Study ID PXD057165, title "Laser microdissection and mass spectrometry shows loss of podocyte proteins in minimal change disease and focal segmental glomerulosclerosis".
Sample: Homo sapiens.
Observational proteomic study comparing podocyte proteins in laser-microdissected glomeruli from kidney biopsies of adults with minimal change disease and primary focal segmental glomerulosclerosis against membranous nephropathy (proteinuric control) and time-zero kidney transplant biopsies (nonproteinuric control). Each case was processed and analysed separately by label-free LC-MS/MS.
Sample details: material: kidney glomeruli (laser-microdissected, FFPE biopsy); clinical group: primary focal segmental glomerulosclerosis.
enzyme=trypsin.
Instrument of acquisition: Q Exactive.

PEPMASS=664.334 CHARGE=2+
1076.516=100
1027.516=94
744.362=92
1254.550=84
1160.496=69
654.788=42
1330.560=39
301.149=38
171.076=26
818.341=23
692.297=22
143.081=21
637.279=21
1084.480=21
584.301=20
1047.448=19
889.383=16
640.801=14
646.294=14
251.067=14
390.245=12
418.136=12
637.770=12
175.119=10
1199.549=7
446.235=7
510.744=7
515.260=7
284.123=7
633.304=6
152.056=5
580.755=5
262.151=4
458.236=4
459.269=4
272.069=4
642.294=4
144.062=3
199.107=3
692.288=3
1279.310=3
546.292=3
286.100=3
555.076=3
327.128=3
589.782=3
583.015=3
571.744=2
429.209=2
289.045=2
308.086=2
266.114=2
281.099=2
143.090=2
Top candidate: KGDP(+15.99)GLP(+15.99)GQP(+15.99)GTR (prob. 40%); alternatively something else (prob. 60%)
Annotated peaks: y1 (175.119), b3-NH3 (284.123), b3 (301.149), y4-NH3 (429.209), y4 (446.235), b6 (584.301), y7 (744.362), y10 (1027.516), y12 (1199.549)